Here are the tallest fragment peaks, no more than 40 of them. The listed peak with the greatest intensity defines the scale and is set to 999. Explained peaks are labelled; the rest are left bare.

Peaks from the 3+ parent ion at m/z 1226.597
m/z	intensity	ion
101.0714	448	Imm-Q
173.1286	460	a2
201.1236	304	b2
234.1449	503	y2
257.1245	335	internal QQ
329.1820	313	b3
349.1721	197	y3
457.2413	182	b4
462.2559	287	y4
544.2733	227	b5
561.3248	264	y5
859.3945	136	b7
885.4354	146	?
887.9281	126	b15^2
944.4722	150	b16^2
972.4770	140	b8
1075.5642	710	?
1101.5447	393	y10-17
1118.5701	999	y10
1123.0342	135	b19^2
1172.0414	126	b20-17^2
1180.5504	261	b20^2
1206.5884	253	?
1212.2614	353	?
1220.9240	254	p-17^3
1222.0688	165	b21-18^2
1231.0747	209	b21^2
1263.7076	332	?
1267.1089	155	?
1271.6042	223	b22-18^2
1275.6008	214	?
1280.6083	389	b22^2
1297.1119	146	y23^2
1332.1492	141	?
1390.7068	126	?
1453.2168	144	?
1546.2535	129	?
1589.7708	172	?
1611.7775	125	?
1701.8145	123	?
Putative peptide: SLQQSWELLATHENHLNQDDTVPESSR[Deamidated]VLDSK - near certain, 99%
Molecular formula: C156H245N45O58
Calculated mass: 3676.7605 Da
Intensity explained: 70%
From protein: Periplakin (PPL, O60437)
Taxon: Homo sapiens
Measured neutral mass: 3676.769 Da
Order not fixed by the main ion series: S1-L2, W6-E7, A10-H15, N17-D19, P23-R27, S31-K32

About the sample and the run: The biological material was derived from Homo sapiens. Sample conditions: material: saliva; clinical group: healthy; fraction: 6. Protease used: trypsin. How were the ions fragmented? By HCD.